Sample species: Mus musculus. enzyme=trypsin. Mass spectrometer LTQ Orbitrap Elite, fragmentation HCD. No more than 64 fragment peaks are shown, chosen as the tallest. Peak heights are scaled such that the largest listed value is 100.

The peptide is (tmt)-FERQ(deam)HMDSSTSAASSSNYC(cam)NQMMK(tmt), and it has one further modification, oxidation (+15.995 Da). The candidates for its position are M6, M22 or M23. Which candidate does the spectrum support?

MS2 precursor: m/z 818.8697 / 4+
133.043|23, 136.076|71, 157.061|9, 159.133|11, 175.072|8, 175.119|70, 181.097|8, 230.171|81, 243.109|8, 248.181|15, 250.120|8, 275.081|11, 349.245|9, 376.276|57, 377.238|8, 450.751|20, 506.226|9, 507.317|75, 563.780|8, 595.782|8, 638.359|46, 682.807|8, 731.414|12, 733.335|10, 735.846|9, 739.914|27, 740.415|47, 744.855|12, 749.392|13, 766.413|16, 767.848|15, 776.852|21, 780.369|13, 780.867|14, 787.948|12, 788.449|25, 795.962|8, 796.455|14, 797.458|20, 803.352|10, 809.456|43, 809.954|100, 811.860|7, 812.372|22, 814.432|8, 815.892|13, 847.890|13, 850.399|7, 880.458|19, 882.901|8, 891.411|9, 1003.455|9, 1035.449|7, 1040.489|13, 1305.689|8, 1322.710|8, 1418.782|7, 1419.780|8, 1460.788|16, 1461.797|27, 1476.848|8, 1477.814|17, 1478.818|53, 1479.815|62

Ion evidence (y3 at 638.359, b11++ at 776.852 and b12++ at 812.372) fits M6, not M22. There is a fit between y2 at 507.317, y3 at 638.359 and b12++ at 812.372 and M6, and none between y2 at 507.317, y3 at 638.359 and b12++ at 812.372 and M23. (tmt)-FERQ(deam)HM(ox)DSSTSAASSSNYC(cam)NQMMK(tmt), with M6 as the site.

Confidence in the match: 0.85
Alternatives: (tmt)-FERQ(deam)H(ox)MDSSTSAASSSNYC(cam)NQMMK(tmt) (confidence 0.10)
Matched peaks (first sequence): 376.276 y1 | 507.317 y2 | 638.359 y3 | 766.413 y4 | 880.458 y5 | 1040.489 y6 | 377.238 b1 | 595.782 b7++ | 682.807 b9++ | 733.335 b10++ | 776.852 b11++ | 812.372 b12++ | 847.890 b13++ | 891.411 b14++ | 1035.449 b17++ | 749.392 y4-NH3 | 767.848 b11-H2O++ | 803.352 b12-H2O++ | 882.901 b14-NH3++ | 349.245 a1 | 133.043 imm. C(cam) | 136.076 imm. Y | 230.171 whole tag